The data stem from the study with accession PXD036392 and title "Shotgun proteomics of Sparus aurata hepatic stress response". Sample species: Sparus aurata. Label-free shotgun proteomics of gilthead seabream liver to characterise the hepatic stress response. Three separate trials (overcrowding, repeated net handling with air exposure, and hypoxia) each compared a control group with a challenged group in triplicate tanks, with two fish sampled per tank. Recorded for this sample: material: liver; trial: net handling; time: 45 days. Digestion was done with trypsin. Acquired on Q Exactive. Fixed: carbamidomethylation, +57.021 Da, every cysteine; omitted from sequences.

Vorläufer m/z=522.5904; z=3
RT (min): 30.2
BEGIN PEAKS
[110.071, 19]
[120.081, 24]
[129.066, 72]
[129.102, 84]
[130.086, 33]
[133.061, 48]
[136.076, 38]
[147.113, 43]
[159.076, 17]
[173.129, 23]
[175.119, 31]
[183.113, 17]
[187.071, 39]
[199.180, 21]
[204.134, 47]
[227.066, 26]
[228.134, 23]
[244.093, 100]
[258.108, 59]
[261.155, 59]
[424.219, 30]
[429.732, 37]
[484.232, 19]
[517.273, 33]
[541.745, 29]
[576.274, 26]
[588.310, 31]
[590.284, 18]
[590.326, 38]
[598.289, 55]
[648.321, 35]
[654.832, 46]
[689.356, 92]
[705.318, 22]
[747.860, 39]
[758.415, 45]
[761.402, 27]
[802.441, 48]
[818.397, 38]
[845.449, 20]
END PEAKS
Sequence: AGELIDRGDNTYGGK
P(correct): 99%
Modified residues: none | Elemental formula: C65H104N20O25 | Calculated monoisotopic mass: 1564.7481 Da | Precursor mass error: +0.8 ppm | Matched intensity: 42% | Backbone bonds with an ion: 10 of 14 | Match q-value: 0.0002 | Protein: Sterol carrier protein 2 (SCP2, A0A671V0N2) | Measured neutral mass: 1564.749 Da | Order taken from the database: R7-T11
Peak labels: y1 +K = 147.113, y2 +G = 204.134, y3 +G = 261.155, y4 +Y = 424.219, y9++ = 484.232, y10++ +D = 541.745, y11++ +I = 598.289, y12++ +L = 654.832, y14++ +GE = 747.860, b2 +AG = 129.066, b3 +E = 258.108, y1-H2O = 129.102, y1-NH3 = 130.086, imm Y = 136.076